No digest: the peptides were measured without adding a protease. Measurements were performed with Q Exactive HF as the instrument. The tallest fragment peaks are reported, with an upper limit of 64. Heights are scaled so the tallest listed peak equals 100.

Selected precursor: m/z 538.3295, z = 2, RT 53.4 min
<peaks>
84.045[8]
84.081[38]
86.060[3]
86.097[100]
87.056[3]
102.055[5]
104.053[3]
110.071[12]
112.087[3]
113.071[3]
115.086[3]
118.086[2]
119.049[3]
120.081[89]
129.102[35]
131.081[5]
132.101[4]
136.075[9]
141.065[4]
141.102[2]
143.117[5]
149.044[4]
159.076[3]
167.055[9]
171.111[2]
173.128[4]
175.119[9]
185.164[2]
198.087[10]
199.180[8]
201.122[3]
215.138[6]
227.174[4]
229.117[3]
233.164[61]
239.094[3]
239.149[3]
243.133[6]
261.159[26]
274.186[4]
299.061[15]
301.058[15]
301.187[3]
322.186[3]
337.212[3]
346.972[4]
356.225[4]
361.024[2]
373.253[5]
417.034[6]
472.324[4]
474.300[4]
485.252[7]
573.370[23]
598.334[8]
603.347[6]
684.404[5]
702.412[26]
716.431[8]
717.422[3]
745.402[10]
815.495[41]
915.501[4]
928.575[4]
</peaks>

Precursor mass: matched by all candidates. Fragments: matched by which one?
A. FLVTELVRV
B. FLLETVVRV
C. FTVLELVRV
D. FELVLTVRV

Which one? B, FLLETVVRV.

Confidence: 0.99
Interpreted peaks: imm(L/I) 86.097 | imm(F) 120.081 | a2 233.164 | y7 815.495 | y6 702.412 | b2 261.159 | y5 573.370 | imm(E-H2O) 84.045 | internal LL-CO 199.180 | internal LE-CO 215.138 | internal LE 243.133 | y6-H2O 684.404 | y3 373.253 | imm(E) 102.055 | y8 928.575 | y3-NH3 356.225 | internal TV-CO 173.128 | internal LL 227.174 | y2 274.186 | y4 472.324 | internal TV 201.122 | imm(R-NH3) 112.087 | y1 118.086